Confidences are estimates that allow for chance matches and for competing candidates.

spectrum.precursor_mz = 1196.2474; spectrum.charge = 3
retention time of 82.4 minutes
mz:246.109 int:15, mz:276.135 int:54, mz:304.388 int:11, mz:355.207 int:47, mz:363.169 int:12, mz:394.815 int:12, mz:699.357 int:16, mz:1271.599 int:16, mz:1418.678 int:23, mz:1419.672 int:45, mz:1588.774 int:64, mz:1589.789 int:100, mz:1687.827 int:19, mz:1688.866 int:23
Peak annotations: y(3) 355.21; y(6) 699.36; y(11) 1271.60; y(12) 1418.68; y(14) 1588.77; y(15) 1687.83; b(2) 276.14; b(3) 363.17; internal SSA 246.11; y(14) isotope 1589.79
Interpretation: FQSSAVMALQEAC(+57.02)EAYLVGLFEDTNLC(+57.02)AIHAK
Match confidence: 0.90
Next best: -
PTMs: carbamidomethylation on C13 and carbamidomethylation on C27 | Precursor error: +7.3 ppm | Explained intensity: 80% | Backbone bonds with an ion: 8 of 31 | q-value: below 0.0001 | Observed mass: 3585.720 Da | Residues the ladder does not order: F1-Q2, S4-L17, G19-L20, E22-L26, C27-I29, H30-K32

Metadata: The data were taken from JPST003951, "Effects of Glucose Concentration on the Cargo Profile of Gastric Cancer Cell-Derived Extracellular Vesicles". Source organism: Mus musculus. The study asks how glucose availability shapes the cargo of extracellular vesicles released by gastric cancer cells. GAN-KP mouse gastric cancer cells were cultured in normal glucose, high glucose or long-term high glucose (a model of chronic diabetes), and EVs from the conditioned media were profiled by proteomics and transcriptomics. Conditions of this sample: strain: GAN-KP gastric cancer cells; material: extracellular vesicles from conditioned medium. Proteins were cut into peptides with trypsin. The mass spectrometer used for acquisition was Q Exactive.